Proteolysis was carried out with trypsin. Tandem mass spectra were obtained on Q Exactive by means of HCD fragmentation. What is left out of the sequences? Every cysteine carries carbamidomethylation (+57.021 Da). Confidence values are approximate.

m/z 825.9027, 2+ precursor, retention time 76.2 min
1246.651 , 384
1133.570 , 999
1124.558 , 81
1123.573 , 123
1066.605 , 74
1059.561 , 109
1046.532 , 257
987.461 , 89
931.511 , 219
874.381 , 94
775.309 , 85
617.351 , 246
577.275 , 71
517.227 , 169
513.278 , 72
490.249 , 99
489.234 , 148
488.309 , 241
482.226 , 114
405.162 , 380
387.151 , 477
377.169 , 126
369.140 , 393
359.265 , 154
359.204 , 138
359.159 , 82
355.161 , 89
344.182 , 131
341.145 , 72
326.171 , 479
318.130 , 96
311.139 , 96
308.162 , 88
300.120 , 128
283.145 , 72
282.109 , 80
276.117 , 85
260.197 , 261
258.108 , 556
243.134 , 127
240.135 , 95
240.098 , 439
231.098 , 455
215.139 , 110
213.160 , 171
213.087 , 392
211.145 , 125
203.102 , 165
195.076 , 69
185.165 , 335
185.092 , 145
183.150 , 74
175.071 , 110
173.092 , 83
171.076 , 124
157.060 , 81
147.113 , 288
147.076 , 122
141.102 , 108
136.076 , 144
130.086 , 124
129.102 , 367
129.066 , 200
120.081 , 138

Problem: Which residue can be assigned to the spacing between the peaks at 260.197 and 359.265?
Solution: Here the gap is 99.068, a match for valine (V) with its residue mass of 99.068.

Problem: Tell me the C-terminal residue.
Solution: K (lysine).

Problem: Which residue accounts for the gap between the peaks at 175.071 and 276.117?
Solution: That is a gap of 101.046, so it matches threonine (T) (residue mass 101.048).

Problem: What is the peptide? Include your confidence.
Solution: SSTEISDSNIEEVIK
How sure: fairly confident

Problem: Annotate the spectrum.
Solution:
129.102 → y1-H2O
130.086 → y1-NH3
147.076 → a2
147.113 → y1
157.060 → b2-H2O
175.071 → b2
185.165 → int(VI-CO)
203.102 → int(TE-CO)
213.087 → int(TE-H2O)
213.160 → int(VI)
215.139 → int(EI-CO)
231.098 → int(TE)
243.134 → int(EI)
258.108 → b3-H2O
260.197 → y2
276.117 → b3
300.120 → int(STE-H2O)
318.130 → int(STE)
326.171 → int(TEI-H2O)
344.182 → int(TEI)
359.265 → y3
377.169 → a4
387.151 → b4-H2O
405.162 → b4
488.309 → y4
617.351 → y5
931.511 → y8
1046.532 → y9
1133.570 → y10
1246.651 → y11

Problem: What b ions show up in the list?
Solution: b2, b3 and b4.